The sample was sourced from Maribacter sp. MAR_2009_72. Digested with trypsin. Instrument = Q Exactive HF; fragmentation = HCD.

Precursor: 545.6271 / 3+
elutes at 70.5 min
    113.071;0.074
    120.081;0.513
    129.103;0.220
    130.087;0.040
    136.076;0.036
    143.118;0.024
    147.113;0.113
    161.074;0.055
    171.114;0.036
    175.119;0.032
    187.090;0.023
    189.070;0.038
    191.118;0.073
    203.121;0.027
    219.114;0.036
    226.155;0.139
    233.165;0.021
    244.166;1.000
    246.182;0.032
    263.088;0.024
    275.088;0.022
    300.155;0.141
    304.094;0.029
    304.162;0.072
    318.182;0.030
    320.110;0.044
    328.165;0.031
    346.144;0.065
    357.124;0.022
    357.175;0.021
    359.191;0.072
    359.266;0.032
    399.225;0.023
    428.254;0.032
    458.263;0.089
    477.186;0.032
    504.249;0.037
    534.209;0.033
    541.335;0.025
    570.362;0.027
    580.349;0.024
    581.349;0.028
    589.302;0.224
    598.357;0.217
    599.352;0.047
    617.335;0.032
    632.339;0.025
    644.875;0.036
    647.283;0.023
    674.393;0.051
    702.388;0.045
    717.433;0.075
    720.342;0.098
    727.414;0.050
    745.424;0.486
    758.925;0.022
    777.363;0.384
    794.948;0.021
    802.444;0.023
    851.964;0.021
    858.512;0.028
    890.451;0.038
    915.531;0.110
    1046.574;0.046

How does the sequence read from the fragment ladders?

Precursor at m/z 545.6271 and 3+, hence neutral mass 1633.859 Da.

In the y series, reading runs from the C-terminus and begins at water plus a proton (19.018):
y1 147.113: +128.095 = K
y2 244.166: +97.053 = P
y3 359.191: +115.025 = D
y4 458.263: +99.072 = V
y5 589.302: +131.039 = M
y6 720.342: +131.040 = M
y7 777.363: +57.021 = G
y8 890.451: +113.088 = L/I
MH+ minus the last y ion: 744.42 = unidentified residues

b ions read from the N-terminal end; the starting point is a proton (1.007):
b? 428.254: +427.247 = unidentified residues
b? 541.335: +113.081 = L/I
b? 598.357: +57.022 = G
b? 745.424: +147.067 = F
b? 858.512: +113.088 = L/I
b? 915.531: +57.019 = G
b? 1046.574: +131.043 = M

The steps fix (427.247 Da)LGFLGMMVDPK, where a mass stands for residues that they leave open. L stands for leucine or isoleucine, which have the same mass.

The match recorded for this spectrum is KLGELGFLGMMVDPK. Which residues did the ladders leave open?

427.247: KLGE, 427.243 by calculation
Total: 1633.857 Da calculated, 1633.859 Da from the precursor.

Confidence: near certain, 99%
Marked peaks:
| m/z | ion |
|---|---|
| 244.17 | y2 |
| 120.08 | immonium F |
| 745.42 | b7 |
| 777.36 | y7 |
| 589.30 | y5 |
| 129.10 | y1-H2O |
| 598.36 | b6 |
| 300.16 | int LGE |
| 226.16 | y2-H2O |
| 147.11 | y1 |
| 915.53 | b9 |
| 720.34 | y6 |
| 458.26 | y4 |
| 717.43 | a7 |
| 359.19 | y3 |
| 346.14 | int MVD |
| 161.07 | int GM-CO |
| 727.41 | b7-H2O |
| 1046.57 | b10 |
| 320.11 | int GMM |
| 130.09 | y1-NH3 |
| 189.07 | int GM |
| 890.45 | y8 |
| 171.11 | int LG |
| 477.19 | int MMVD |
| 428.25 | b4 |
| 318.18 | int LGF |
| 858.51 | b8 |
| 570.36 | a6 |
| 541.34 | b5 |
| 143.12 | int LG-CO |
| 263.09 | int MM |
| 580.35 | b6-H2O |
| 357.18 | int GELG |